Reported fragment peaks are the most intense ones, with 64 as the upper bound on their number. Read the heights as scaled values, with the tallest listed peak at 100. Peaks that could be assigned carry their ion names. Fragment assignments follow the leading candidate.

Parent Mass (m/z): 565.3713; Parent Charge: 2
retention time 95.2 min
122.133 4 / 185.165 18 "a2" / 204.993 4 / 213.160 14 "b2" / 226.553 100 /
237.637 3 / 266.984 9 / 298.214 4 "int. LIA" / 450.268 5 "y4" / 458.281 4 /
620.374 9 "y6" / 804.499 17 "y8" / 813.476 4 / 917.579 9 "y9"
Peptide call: VLIALAVFVGK
Probability: 90%
Not ruled out: none close
Chemical formula: C56H96N12O12 | Calculated mass: 1128.7271 Da | Precursor mass error: +0.9 ppm | Intensity explained: 38% | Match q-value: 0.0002 | Taxon: Fervidobacterium gondwanense | Neutral mass: 1128.728 Da

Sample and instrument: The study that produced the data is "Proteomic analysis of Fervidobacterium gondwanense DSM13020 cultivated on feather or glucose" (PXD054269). The sample was sourced from Fervidobacterium gondwanense DSM 13020. Recorded for this sample: strain: DSM 13020; genome: CP126501. The sample was digested using trypsin. Recorded on Orbitrap Exploris 480.